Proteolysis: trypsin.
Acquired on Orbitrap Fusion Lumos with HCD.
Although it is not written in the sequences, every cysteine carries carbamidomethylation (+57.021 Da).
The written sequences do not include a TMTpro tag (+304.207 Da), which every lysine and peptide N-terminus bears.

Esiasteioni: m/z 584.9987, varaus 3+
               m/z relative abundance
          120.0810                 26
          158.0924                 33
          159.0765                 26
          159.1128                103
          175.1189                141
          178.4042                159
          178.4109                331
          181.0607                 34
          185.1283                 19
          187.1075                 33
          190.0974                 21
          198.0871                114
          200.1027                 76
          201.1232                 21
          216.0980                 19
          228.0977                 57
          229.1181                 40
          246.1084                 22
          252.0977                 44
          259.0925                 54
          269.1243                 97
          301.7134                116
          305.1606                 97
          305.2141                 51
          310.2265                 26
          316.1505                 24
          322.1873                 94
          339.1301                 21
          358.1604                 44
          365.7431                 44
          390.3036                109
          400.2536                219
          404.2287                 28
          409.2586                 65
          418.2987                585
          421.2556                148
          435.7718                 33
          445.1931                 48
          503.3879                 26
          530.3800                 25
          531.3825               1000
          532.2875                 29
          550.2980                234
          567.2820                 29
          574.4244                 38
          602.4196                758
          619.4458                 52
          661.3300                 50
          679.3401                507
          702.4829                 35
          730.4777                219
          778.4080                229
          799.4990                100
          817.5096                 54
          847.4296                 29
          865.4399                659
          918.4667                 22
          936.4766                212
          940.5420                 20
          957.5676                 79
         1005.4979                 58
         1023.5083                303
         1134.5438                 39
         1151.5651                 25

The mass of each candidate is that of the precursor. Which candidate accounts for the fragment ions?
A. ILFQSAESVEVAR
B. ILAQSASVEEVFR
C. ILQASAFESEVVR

B, which is ILAQSASVEEVFR.

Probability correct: 99%
Interpreted peaks: 175.1189 [y1] | 322.1873 [y2] | 421.2556 [y3] | 550.2980 [y4] | 679.3401 [y5] | 778.4080 [y6] | 865.4399 [y7] | 936.4766 [y8] | 1023.5083 [y9] | 1151.5651 [y10] | 418.2987 [b1] | 531.3825 [b2] | 602.4196 [b3] | 730.4777 [b4] | 817.5096 [b5] | 158.0924 [y1-17] | 305.1606 [y2-17] | 404.2287 [y3-17] | 532.2875 [y4-18] | 661.3300 [y5-18] | 847.4296 [y7-18] | 918.4667 [y8-18] | 1005.4979 [y9-18] | 1134.5438 [y10-17] | 567.2820 [y10-18^2] | 799.4990 [b5-18] | 957.5676 [b7-18] | 390.3036 [a1] | 503.3879 [a2] | 574.4244 [a3] | 702.4829 [a4] | 159.0765 [int(SA)] | 159.1128 [int(SV-28)] | 185.1283 [int(LA)] | 187.1075 [int(SV)] | 198.0871 [int(QS-18)] | 200.1027 [int(AQ)] | 201.1232 [int(VE-28)] | 216.0980 [int(QS)] | 228.0977 [int(SAS-18)] | 229.1181 [int(VE)] | 246.1084 [int(SAS)] | 259.0925 [int(EE)] | 316.1505 [int(SVE)] | 358.1604 [int(VEE)] | 445.1931 [int(SVEE)] | 120.0810 [immonium F] | 305.2141 [cleaved tag]